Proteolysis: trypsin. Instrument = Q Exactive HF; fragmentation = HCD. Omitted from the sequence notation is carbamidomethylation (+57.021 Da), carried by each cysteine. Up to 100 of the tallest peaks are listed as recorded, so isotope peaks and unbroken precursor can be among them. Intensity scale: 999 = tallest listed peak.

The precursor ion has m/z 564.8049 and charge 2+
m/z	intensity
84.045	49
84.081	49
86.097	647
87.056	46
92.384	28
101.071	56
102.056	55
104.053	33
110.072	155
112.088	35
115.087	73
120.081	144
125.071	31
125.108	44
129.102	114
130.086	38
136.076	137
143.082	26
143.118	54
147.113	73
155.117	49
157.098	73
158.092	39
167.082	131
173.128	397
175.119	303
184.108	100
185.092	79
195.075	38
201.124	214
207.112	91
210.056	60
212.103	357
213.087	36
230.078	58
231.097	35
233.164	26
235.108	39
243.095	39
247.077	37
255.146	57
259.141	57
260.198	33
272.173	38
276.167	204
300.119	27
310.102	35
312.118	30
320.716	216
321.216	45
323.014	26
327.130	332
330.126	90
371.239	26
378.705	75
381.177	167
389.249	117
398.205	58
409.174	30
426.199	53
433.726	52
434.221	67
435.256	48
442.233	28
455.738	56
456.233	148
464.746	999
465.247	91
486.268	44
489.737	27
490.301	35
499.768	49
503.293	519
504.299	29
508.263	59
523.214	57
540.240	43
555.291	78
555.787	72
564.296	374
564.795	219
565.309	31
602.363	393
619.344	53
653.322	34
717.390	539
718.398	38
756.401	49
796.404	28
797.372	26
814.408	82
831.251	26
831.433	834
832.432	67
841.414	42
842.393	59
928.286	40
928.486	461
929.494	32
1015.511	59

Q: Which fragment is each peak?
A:
- y1+, 175.119
- y2+, 276.167
- y3+, 389.249
- y4+, 503.293
- y5+, 602.363
- y6+, 717.390
- y7+, 831.433
- y8+, 928.486
- y8++, 464.746
- y9+, 1015.511
- y9++, 508.263
- b2+, 201.124
- y1-NH3+, 158.092
- y2-NH3+, 259.141
- y3-H2O+, 371.239
- y4-NH3+, 486.268
- y7-NH3+, 814.408
- y8-H2O++, 455.738
- y8-NH3++, 456.233
- a2+, 173.128
- int(SP-CO), 157.098
- int(SP-H2O), 167.082
- int(PN-CO), 184.108
- int(SP), 185.092
- int(PN), 212.103
- int(ND), 230.078
- int(PND), 327.130
- int(PNDV), 426.199
- int(DVNI), 442.233
- int(PNDVN), 540.240
- int(PNDVNI), 653.322
- imm(L/I), 86.097
- imm(N), 87.056
- imm(R-NH3), 112.088
- y8++ isotope, 465.247
- y4+ isotope, 504.299
- y6+ isotope, 718.398
- y7+ isotope, 832.432
- y8+ isotope, 929.494

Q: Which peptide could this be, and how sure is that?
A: LSPNDVNITR
Est. probability: 99%

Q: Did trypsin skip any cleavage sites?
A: Zero missed sites.

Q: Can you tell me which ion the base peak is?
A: The identity of the m/z 464.746 peak is y8++: the last 8 residues (PNDVNITR), charge 2+.

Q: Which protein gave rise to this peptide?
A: SHSP domain-containing protein (hsp-43, B0M0L8, Caenorhabditis elegans), residues 273 to 282.

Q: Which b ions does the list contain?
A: b2.